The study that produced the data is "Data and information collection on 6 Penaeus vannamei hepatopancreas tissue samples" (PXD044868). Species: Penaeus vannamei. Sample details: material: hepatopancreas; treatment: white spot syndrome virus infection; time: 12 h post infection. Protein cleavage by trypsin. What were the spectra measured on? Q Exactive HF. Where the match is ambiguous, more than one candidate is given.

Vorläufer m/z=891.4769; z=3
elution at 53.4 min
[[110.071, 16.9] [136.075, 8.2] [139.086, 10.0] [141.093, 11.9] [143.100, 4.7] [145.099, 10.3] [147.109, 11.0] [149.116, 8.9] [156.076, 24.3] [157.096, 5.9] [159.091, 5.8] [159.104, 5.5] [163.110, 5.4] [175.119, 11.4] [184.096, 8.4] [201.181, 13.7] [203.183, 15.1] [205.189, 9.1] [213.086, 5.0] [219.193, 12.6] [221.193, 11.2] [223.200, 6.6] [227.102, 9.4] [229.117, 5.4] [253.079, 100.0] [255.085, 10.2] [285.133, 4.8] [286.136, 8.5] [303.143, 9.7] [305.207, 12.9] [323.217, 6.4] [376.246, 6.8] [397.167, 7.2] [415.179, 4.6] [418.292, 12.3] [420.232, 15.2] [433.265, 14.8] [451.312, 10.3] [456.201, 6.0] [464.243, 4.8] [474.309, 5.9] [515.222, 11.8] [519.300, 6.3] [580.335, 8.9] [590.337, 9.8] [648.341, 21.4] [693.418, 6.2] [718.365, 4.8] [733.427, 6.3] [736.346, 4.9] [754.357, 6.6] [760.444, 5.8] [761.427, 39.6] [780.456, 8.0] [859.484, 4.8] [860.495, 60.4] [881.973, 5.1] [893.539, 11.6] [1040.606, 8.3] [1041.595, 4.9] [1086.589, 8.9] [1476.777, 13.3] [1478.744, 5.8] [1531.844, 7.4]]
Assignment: (+304.21)-QFLSLFPSDGSLEK(+304.21)PDFH [0.99]
PTMs: an iTRAQ 8-plex tag on the N-terminus and an iTRAQ 8-plex tag on K14
Calculated monoisotopic mass: 2671.4107 Da
Explained intensity: 17%
Bonds covered: 9 of 17
Protein match: Putative UPF0462 protein C4orf33-like (C7M84_011022, A0A3R7PXW2)
Protein positions: 165-182
Species: Penaeus vannamei
Specificity: one end was not made by the enzyme
Order taken from the database: P7-K14, P15-D16
Peak identities: 110.071 (immonium H); 156.076 (y1); 285.133 (y2-H2O); 303.143 (y2); 433.265 (b1); 515.222 (y4); 580.335 (b2); 693.418 (b3); 780.456 (b4); 893.539 (b5); 1040.606 (b6)